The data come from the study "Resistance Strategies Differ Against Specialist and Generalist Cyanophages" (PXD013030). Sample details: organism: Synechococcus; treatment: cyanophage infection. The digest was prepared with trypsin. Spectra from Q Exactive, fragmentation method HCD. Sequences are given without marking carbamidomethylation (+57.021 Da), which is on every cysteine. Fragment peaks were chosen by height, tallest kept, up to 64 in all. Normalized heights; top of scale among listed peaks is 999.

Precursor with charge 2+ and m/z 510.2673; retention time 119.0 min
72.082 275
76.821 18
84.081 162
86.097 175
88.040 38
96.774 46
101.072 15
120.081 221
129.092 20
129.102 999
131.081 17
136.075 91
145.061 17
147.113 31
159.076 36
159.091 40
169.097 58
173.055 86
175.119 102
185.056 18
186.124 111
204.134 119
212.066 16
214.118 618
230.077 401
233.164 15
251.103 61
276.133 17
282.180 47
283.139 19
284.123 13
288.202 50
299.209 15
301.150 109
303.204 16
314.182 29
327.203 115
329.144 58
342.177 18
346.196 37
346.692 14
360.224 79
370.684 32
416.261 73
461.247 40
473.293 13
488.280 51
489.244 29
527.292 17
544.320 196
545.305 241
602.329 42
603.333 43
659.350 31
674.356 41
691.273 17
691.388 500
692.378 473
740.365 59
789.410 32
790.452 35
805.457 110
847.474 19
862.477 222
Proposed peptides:
  DGGVFQQLR: almost certain
Modifications: none
Elemental formula: C44H70N14O14
Calculated monoisotopic mass: 1018.5196 Da
Mass error: +0.4 ppm
Explained intensity: 46%
Residues the ladder does not order: D1-G2
What each peak is: y1 at 175.119, y2 at 288.202, y3 at 416.261, y4 at 544.320, y5 at 691.388, y5^2 at 346.196, y6 at 790.452, y7 at 847.474, b2 at 173.055, b3 at 230.077, b4 at 329.144, y4-NH3 at 527.292, y5-NH3 at 674.356, b3-H2O at 212.066, a1 at 88.040, a2 at 145.061, a4 at 301.150, int(GGV) at 214.118, Imm-V at 72.082, Imm-L/I at 86.097, Imm-Q at 101.072, Imm-F at 120.081